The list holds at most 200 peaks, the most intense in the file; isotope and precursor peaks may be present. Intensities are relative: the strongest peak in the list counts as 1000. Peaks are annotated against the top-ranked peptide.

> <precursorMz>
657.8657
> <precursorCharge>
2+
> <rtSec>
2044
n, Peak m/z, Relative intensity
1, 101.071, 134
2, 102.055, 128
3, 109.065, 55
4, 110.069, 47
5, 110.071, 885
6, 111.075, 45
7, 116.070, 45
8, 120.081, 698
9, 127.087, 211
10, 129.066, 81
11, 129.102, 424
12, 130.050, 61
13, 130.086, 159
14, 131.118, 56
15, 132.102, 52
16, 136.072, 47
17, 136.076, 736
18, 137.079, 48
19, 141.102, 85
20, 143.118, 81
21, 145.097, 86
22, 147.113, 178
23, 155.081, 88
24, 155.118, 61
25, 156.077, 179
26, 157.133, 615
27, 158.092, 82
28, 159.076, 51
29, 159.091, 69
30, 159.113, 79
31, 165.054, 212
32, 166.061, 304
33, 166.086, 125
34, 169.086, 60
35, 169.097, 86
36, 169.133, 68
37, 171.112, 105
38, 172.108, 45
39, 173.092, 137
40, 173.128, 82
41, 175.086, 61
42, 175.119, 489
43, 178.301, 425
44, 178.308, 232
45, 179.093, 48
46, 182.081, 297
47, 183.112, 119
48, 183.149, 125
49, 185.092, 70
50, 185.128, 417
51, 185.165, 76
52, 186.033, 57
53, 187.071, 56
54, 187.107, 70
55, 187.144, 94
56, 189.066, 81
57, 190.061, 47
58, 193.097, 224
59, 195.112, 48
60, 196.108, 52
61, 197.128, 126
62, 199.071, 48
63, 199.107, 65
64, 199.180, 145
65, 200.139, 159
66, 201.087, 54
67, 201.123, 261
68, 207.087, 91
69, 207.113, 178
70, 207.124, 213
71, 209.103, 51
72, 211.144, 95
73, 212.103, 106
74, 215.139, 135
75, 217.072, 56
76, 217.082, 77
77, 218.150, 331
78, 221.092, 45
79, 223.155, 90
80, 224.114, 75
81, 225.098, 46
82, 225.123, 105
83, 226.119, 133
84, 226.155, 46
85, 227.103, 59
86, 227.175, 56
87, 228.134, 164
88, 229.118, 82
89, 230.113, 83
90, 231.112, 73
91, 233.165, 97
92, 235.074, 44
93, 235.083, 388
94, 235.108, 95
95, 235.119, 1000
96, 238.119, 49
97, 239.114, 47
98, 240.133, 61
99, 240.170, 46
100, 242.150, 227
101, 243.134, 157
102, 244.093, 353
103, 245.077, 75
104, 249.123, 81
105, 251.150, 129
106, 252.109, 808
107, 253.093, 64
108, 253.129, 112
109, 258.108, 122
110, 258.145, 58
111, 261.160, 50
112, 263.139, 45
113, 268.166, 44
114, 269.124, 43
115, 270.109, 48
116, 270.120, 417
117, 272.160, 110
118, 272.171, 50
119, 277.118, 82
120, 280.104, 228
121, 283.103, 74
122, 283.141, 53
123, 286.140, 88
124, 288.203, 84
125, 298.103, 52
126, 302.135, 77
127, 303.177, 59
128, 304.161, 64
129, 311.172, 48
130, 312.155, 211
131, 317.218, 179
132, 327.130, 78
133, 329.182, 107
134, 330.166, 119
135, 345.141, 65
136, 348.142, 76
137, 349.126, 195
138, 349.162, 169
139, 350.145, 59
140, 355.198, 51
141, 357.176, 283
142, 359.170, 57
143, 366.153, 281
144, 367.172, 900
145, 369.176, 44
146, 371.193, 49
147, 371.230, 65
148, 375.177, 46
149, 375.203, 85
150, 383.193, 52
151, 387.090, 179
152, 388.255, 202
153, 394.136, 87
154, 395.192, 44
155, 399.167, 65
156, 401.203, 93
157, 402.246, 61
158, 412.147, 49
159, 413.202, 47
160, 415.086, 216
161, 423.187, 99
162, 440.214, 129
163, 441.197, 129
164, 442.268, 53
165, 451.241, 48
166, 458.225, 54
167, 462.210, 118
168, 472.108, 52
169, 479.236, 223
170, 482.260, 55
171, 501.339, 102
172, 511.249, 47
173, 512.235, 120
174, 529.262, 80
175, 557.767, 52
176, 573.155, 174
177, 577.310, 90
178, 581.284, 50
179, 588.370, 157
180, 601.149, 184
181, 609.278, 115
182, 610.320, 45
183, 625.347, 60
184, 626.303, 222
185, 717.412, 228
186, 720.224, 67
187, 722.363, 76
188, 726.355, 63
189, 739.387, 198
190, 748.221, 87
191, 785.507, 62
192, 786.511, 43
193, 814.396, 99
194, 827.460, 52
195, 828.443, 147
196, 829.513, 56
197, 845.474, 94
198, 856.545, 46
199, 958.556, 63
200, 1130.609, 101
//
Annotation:
  147.113 y1 +K
  218.150 y2 +A
  317.218 y3 +V
  388.255 y4 +A
  501.339 y5 +L
  588.370 y6 +S
  717.412 y7 +E
  845.474 y8 +Q
  958.556 y9 +L
  1130.609 y11 +GD
  185.128 b2 +LA
  242.150 b3 +G
  357.176 b4 +D
  814.396 b8
  129.102 y1-H2O
  130.086 y1-NH3
  200.139 y2-H2O
  201.123 y2-NH3
  371.230 y4-NH3
  827.460 y8-H2O
  828.443 y8-NH3
  157.133 a2
  329.182 a4
  101.071 Q immonium
  102.055 E immonium
Ranking:
1. LAGDLQESLAVAK	near certain, 99%
Modified residues: none; Chemical formula: C57H99N15O20; Error: -1.7 ppm; Backbone bonds with an ion: 11 of 12; Neutral mass: 1313.717 Da; Cleavage: one end was not made by the enzyme; Residues whose order the peaks leave open: L1-A2

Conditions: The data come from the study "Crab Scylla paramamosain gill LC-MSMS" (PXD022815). The biological material was derived from Scylla paramamosain. Proteolysis: trypsin. MS2 spectra: HCD, acquired on Orbitrap Fusion Lumos.